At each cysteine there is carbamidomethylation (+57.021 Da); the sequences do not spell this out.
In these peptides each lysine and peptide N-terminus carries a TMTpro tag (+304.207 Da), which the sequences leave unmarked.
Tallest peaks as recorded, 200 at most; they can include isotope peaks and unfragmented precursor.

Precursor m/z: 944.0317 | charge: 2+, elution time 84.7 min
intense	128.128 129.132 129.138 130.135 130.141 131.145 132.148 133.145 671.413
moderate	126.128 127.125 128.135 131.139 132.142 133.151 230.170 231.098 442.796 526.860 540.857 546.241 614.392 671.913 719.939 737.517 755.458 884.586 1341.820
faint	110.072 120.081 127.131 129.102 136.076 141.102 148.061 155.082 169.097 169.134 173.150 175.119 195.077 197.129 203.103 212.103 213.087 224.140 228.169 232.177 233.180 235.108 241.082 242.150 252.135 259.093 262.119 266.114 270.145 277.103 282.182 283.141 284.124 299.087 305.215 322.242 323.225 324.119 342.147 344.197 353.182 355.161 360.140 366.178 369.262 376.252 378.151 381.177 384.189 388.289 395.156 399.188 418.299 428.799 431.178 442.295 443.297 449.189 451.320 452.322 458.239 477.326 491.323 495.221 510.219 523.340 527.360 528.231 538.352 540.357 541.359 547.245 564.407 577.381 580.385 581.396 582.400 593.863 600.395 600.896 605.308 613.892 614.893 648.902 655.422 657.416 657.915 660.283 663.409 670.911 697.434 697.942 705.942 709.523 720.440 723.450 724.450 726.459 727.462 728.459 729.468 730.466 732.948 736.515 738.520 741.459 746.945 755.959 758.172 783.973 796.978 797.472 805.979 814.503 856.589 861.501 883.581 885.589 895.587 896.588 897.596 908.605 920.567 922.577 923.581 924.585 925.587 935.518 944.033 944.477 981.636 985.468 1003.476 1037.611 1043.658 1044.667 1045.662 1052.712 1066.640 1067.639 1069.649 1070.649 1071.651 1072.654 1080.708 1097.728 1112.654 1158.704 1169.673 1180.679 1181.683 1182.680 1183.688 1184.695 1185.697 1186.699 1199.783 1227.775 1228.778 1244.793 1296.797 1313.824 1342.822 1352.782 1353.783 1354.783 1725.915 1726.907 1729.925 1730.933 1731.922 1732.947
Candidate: KFPVFNPATEE (0.99)
Molecular formula: C76[13C]14H137N15[15N]4O24
Calculated monoisotopic mass: 1886.0435 Da
Matched intensity: 75%
Bond coverage: 10 of 10
Protein: Aldehyde dehydrogenase 1A1 (ALDH1A1, P00352)
Location: 37-47
Taxon: Homo sapiens
Precursor neutral mass: 1886.049 Da
Specificity: one end was not made by the enzyme
Assigned peaks:
ion	m/z
imm. F	120.081
reporter	126.128
reporter	127.125
reporter	127.131
reporter	128.128
reporter	128.135
reporter	129.132
reporter	129.138
reporter	130.135
reporter	130.141
reporter	131.139
reporter	131.145
reporter	132.142
reporter	132.148
reporter	133.145
reporter	133.151
PA-CO internal	141.102
y1	148.061
PA internal	169.097
PV-CO internal	169.134
PV internal	197.129
TE-CO internal	203.103
NP internal	212.103
TE-H2O internal	213.087
TE internal	231.098
PAT-H2O internal	252.135
y2-H2O	259.093
FN internal	262.119
PAT internal	270.145
y2	277.103
NPA internal	283.141
intact tag	305.215
FPV internal	344.197
y3-H2O	360.140
y3	378.151
NPAT internal	384.189
PATE internal	399.188
y4-H2O	431.178
y4	449.189
PVFN internal	458.239
y5-H2O	528.231
y5	546.241
y5 iso1	547.245
b5(2+)	614.392
b5(2+) iso1	614.893
y6	660.283
b6(2+)	671.413
b6(2+) iso1	671.913
a1	709.523
b7(2+)	719.939
b7(2+) iso1	720.440
b1	737.517
b1 iso1	738.520
b8-NH3(2+)	746.945
b8(2+)	755.458
b8(2+) iso1	755.959
b9-H2O(2+)	796.978
b9(2+)	805.979
a2	856.589
b10-H2O(2+)	861.501
b2	884.586
b2 iso1	885.589
precursor-NH3(2+)	935.518
precursor(2+)	944.033
b3	981.636
y9-H2O	985.468
y9	1003.476
a4	1052.712
b4	1080.708
a5	1199.783
b5	1227.775
b5 iso1	1228.778
a6	1313.824
b6	1341.820
b6 iso1	1342.822

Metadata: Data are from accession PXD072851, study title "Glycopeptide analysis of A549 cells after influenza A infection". Host proteins cross-linked to influenza A haemagglutinin were knocked down by siRNA in A549 cells, and the effect on the host proteome and on haemagglutinin glycosylation after infection was measured. Full proteome and glycopeptide-enriched samples were TMT-labelled, pooled and pre-fractionated before LC-MS/MS; these runs are full-proteome fractions of one TMT set. Recorded for this sample: organism: Homo sapiens; influenza A virus; strain: A549; material: cells; fraction: F13. The sample was digested using trypsin. Note that fragmentation was by HCD.